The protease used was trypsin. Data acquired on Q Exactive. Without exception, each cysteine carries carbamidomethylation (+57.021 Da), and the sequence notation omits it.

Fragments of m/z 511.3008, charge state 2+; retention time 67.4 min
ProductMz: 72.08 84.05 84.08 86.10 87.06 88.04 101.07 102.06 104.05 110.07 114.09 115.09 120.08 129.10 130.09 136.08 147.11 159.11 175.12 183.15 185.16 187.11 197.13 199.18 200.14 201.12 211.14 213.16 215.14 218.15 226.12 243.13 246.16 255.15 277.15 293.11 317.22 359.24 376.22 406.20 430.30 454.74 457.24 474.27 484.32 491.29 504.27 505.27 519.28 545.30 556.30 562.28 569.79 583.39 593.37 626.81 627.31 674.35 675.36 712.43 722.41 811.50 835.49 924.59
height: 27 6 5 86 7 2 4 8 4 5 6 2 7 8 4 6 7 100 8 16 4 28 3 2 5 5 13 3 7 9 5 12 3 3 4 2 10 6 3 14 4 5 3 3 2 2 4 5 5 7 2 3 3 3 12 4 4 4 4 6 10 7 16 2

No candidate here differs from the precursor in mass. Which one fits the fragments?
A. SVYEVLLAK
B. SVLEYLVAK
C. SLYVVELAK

B, namely SVLEYLVAK. Matches among the b and y ions: 4 for A, 8 for B and 3 for C.

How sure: 0.99
Fragment assignments: 72.08 -> imm V, 84.05 -> imm E-H2O, 84.08 -> imm K-NH3, 86.10 -> imm L/I, 102.06 -> imm E, 129.10 -> y1-H2O, 130.09 -> y1-NH3, 136.08 -> imm Y, 147.11 -> y1, 159.11 -> a2, 185.16 -> int. VL-CO, 187.11 -> b2, 200.14 -> y2-H2O, 201.12 -> y2-NH3, 213.16 -> int. VL, 215.14 -> int. LE-CO, 218.15 -> y2, 243.13 -> int. LE, 277.15 -> int. YL, 293.11 -> int. EY, 317.22 -> y3, 376.22 -> int. YLV, 406.20 -> int. LEY, 430.30 -> y4, 505.27 -> int. VLEY, 519.28 -> int. LEYL, 593.37 -> y5, 722.41 -> y6, 835.49 -> y7